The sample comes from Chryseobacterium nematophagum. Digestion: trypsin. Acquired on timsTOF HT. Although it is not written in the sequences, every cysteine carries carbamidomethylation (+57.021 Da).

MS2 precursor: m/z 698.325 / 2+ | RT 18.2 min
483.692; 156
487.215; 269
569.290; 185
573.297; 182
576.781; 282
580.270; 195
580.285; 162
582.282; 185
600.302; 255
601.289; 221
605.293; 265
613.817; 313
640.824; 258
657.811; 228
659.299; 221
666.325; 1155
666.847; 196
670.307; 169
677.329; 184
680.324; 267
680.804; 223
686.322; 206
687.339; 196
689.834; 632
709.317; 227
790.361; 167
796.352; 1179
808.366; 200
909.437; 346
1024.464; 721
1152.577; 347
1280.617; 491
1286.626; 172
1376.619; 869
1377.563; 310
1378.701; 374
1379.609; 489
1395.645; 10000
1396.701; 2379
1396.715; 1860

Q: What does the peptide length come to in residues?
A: A total of 14 residues.

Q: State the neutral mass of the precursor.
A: By the relation M = (m/z − 1.00728) × 2, M is 1394.635 Da.

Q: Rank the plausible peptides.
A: DAGKDISESGAM(ox)AK
Estimated confidence: almost certain, 99%
Alternatives: none

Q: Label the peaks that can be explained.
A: 487.215 (b5); 573.297 (y12-CH4SO++); 576.781 (y11++); 580.270 (y6); 582.282 (b6-H2O); 600.302 (b6); 605.293 (y12++); 666.325 (prec-CH4SO++); 670.307 (b7-NH3); 687.339 (b7); 709.317 (y7); 796.352 (y8); 909.437 (y9); 1024.464 (y10); 1280.617 (y13); 1395.645 (prec)

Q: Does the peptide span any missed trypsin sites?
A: Missed sites: 1, after K4.

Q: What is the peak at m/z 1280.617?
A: m/z 1280.617: y13, the last 13 residues (AGKDISESGAMAK), charge 1+.

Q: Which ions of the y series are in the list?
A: y6, y7, y8, y9, y10, y11, y12 and y13.

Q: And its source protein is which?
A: Cyclohex-1-ene-1-carbonyl-CoA dehydrogenase (D1632_13455, A0A3M7LAQ8), residues 307 to 320; number of other genes with the same peptide: 1.